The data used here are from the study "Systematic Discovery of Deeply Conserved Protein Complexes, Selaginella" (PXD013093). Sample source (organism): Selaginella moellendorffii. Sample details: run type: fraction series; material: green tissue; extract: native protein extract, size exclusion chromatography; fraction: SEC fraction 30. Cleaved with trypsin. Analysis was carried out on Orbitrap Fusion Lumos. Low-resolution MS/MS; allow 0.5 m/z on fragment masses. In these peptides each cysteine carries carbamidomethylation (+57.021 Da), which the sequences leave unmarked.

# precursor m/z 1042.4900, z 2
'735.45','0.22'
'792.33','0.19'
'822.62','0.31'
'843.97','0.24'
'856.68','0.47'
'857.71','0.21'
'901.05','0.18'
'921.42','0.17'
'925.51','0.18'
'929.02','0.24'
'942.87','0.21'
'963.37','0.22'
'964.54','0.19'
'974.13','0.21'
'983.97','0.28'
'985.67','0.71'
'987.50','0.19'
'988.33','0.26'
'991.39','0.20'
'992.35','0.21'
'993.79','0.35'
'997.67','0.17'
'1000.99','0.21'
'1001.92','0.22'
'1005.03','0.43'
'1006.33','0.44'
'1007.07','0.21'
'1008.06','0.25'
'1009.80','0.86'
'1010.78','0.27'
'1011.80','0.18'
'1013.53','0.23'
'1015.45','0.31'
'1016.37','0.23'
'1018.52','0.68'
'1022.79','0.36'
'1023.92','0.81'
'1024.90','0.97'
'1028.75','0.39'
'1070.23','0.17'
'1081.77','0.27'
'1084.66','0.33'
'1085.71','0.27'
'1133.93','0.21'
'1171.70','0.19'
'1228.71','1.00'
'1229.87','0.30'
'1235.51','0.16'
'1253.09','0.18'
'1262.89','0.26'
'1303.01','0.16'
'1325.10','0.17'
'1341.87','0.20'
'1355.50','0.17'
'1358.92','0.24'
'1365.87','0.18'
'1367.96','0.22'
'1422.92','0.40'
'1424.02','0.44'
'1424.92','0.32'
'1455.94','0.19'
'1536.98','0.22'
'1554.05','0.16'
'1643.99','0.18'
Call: VQNVTSNIGSVYSGM(+15.99)GPDSR (confident, 99%)
Monoisotopic mass: 2082.9640 Da
Explained intensity: 29%
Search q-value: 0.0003
Protein: Proteasome subunit alpha type (SELMODRAFT_177615, D8S7M6)
Taxon: Selaginella moellendorffii
Neutral mass: 2082.965 Da
Stretches of unproven order: V1-V4, T5-S6, G14-M15, G16-R20
What each peak is: 735.45 is y(7); 985.67 is y(9); 1084.66 is y(10); 1171.70 is y(11); 1228.71 is y(12); 1341.87 is y(13); 1455.94 is y(14); 1643.99 is y(16); 856.68 is b(8); 1262.89 is b(12); 1554.05 is b(15); 1081.77 is b(11)-H2O; 1536.98 is b(15)-NH3; 822.62 is y(8) or y(16)++; 857.71 is b(8) 13C; 1085.71 is y(10) 13C; 1229.87 is y(12) 13C